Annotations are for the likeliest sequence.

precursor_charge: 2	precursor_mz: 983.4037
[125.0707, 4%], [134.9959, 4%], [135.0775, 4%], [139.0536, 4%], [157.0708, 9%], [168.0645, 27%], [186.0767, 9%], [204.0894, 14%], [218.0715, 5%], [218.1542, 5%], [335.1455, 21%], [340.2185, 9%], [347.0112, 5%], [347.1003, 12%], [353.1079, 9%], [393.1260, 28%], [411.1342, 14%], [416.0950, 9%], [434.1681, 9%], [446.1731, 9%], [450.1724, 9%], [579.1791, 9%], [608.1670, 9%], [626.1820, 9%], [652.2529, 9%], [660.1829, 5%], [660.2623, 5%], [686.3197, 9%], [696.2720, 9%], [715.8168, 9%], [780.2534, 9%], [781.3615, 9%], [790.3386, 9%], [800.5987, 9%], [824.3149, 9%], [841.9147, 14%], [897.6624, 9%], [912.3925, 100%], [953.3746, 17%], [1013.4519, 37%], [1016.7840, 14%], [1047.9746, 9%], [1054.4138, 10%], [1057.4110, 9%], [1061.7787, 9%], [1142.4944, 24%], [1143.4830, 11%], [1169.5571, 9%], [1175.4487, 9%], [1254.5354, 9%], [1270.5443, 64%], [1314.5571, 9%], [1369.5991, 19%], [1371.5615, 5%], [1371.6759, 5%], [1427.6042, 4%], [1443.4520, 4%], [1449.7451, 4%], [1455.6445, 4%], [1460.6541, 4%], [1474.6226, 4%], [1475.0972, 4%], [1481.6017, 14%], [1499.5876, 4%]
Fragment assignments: 335.15: y2, 450.17: y3, 912.39: y7, 1013.45: y8, 1142.49: y9, 1270.54: y10, 1369.60: y11, 411.13: b3, 696.27: b6, 824.31: b7, 953.37: b8, 1054.41: b9, 1481.60: y12-NH3, 393.13: b3-H2O, 579.18: b5-H2O, 1499.59: b13-NH3, 347.10: internal-C[Carbamidomethyl]GE, 446.17: internal-C[Carbamidomethyl]GEV
Peptide: YSC[Carbamidomethyl]GEVQETPYTTDC[Carbamidomethyl]R
ID confidence: 0.99
Calculated monoisotopic mass: 1964.7880 Da
Intensity explained: 53%
Protein's organism: Ornithodoros moubata
Cleavage: one end was not made by the enzyme
Order not shown by the fragments: Y1-C3, G4-E5, P10-T13, C15-R16

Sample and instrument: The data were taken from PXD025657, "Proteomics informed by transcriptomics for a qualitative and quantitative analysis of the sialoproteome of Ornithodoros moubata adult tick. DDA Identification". Sample: Ornithodoros moubata. Conditions of this sample: material: saliva; time: adult. Proteins were cut into peptides with trypsin. Instrument used: TripleTOF 6600.